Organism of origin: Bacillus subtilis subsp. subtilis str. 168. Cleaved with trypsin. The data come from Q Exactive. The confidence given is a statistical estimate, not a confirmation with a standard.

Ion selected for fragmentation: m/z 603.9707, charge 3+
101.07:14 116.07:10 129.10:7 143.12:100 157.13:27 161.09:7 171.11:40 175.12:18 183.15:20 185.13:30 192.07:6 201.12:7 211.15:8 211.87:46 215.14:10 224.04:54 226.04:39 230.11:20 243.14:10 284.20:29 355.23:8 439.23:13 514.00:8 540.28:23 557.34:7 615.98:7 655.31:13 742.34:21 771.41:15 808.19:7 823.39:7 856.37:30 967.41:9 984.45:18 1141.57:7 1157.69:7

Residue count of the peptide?
Number of residues: 16.

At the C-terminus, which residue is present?
That is arginine (R).

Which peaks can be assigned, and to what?
101.07	Q immonium
143.12	a2
157.13	int. LA-CO
171.11	b2
175.12	y1
185.13	int. LA
215.14	int. LE-CO
230.11	int. TQ
243.14	int. LE
284.20	b3
355.23	b4
439.23	y3
540.28	y4
655.31	y5
742.34	y6
856.37	y7
967.41	y8-NH3
984.45	y8

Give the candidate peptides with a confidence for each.
GILALETQQNSDTTYR, 99%

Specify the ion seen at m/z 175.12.
At m/z 175.12 the ion is y1, which denotes the last residue (R), charge 1+.